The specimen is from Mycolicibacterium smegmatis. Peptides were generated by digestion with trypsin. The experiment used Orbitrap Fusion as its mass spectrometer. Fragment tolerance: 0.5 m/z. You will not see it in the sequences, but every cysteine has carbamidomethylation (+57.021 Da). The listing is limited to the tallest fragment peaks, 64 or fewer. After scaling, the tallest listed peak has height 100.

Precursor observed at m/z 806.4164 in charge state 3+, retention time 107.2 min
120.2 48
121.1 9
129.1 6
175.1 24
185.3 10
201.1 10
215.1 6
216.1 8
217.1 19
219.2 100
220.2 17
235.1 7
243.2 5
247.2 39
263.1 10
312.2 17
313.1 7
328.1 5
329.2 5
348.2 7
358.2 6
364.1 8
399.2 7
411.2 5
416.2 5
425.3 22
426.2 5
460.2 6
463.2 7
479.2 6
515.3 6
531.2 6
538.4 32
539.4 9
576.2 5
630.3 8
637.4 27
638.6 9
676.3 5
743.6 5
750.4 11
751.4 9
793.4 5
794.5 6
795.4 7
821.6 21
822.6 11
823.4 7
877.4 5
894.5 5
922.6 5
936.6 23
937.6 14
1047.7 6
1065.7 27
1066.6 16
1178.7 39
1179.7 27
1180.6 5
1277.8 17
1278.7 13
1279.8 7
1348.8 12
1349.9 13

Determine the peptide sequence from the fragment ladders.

Precursor m/z 806.4164, charge 3+, neutral mass 2416.227 Da.

The y series is read from the C-terminus and starts from water plus a proton (19.018):
y1 175.1: +156.1 = R
y2 312.2: +137.1 = H
y3 425.3: +113.1 = L/I
y4 538.4: +113.1 = L/I
y5 637.4: +99.0 = V
y6 750.4: +113.0 = L/I
y7 821.6: +71.2 = A
y8 936.6: +115.0 = D
y9 1065.7: +129.1 = E
y10 1178.7: +113.0 = L/I
y11 1277.8: +99.1 = V
y12 1348.8: +71.0 = A
From the end of the y ladder to the whole peptide (MH+): 1068.4 = a stretch that the mass alone does not identify

b ladder from the N-terminus, baseline proton = 1.007:
b2 247.2: +246.2 = tentatively D + M, or F + V, or M(+15.99) + V, order unknown
b3 348.2: +101.0 = T
b4 463.2: +115.0 = D

Across the two ladders, b 463.2 to the complement of y 1348.8: 606.2 = a stretch that the mass alone does not identify

Partial sequence: [246.2 Da]TD[606.2 Da]AVLEDALVLLHR. L is written for L/I.

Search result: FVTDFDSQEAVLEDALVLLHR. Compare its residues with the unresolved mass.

246.2: FV, 246.137 by calculation
606.2: FDSQE, 606.229 by calculation
The whole peptide comes to 2416.227 Da, against 2416.227 measured.

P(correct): 99%
Peak assignments: {"219.2": "a2", "120.2": "imm(F)", "1178.7": "y10", "247.2": "b2", "538.4": "y4", "637.4": "y5", "1065.7": "y9", "1179.7": "y10 isotope", "175.1": "y1", "936.6": "y8", "425.3": "y3", "821.6": "y7", "312.2": "y2", "1277.8": "y11", "1066.6": "y9 isotope", "937.6": "y8 isotope", "1278.7": "y11 isotope", "1348.8": "y12", "822.6": "y7 isotope", "750.4": "y6", "638.6": "y5 isotope", "539.4": "y4 isotope", "463.2": "b4", "348.2": "b3", "426.2": "y3 isotope"}